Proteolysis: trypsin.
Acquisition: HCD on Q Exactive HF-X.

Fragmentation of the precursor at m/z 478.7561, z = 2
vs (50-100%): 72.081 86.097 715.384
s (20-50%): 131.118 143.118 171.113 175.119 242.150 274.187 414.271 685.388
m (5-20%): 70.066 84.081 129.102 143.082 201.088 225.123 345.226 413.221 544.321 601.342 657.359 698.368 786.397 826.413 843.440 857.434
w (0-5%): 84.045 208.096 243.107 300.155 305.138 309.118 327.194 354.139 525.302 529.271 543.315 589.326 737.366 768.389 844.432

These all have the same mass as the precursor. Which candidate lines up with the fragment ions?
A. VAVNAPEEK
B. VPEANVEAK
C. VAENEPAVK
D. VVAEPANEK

Option C.

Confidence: almost certain, 99%
Annotated peaks:
70.066  Imm-P
72.081  Imm-V
84.045  Imm-E-H2O
84.081  Imm-K-NH3
129.102  y(1)-H2O
143.118  a(2)
171.113  b(2)
300.155  b(3)
414.271  y(4)
525.302  y(5)-H2O
543.315  y(5)
657.359  y(6)
768.389  y(7)-H2O
786.397  y(7)
857.434  y(8)